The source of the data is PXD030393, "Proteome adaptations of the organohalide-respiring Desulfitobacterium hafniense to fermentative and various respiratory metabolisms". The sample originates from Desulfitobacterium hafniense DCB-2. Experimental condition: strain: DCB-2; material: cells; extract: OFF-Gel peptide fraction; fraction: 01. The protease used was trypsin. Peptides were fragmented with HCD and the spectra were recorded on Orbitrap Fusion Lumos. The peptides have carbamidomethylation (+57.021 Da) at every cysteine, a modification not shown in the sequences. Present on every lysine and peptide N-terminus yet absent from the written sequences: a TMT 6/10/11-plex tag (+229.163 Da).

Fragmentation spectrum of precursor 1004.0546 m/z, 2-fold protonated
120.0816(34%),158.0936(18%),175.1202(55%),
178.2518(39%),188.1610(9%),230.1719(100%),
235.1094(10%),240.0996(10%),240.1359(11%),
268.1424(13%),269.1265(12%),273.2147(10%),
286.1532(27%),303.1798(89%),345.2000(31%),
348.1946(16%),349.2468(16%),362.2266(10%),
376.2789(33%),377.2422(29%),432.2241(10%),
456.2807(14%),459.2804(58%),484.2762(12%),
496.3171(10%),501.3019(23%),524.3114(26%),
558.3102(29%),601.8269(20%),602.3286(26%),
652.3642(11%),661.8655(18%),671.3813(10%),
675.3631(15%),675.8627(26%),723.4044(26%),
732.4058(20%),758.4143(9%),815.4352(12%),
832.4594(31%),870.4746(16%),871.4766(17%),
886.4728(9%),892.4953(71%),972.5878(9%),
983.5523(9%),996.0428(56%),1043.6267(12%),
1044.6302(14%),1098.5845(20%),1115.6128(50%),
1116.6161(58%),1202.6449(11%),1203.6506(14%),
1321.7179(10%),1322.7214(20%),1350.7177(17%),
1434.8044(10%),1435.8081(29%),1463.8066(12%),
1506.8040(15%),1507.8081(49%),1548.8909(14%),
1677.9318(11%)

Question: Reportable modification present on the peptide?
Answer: No modifications to list.

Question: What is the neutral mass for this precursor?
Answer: 2006.095 Da. Working: subtract the proton mass 1.00728 from the m/z, then multiply by 2.

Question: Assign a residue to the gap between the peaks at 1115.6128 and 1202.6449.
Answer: The gap amounts to 87.0321; the matching residue is serine (S) at residue mass 87.0320.

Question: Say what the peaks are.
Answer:
y1 +R	175.1202
y2 +Q	303.1798
y3 +E	432.2241
y7	892.4953
y13	1506.8040
b1 +D	345.2000
b2 +R	501.3019
b8	1115.6128
b8^2	558.3102
b9 +S	1202.6449
b9^2	601.8269
b10^2 +F	675.3631
y1-17	158.0936
y2-17	286.1532
b2-17	484.2762
b4-17	652.3642
b5-17	723.4044
b6-17	870.4746
b7-17	983.5523
b8-17	1098.5845
int. PAA	240.1359
int. SFL	348.1946
imm. F	120.0816
tag ion	230.1719
b9^2 M+1	602.3286
b6-17 M+1	871.4766
b8 M+1	1116.6161
b9 M+1	1203.6506

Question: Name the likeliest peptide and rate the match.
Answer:
1) DRPAAFLDSFLIEQR [99%]

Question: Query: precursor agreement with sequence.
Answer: Referenced to the computed m/z of 1004.0467, the error is +7.9 ppm.

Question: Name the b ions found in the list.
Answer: b1, b2, b8, b9 and b10.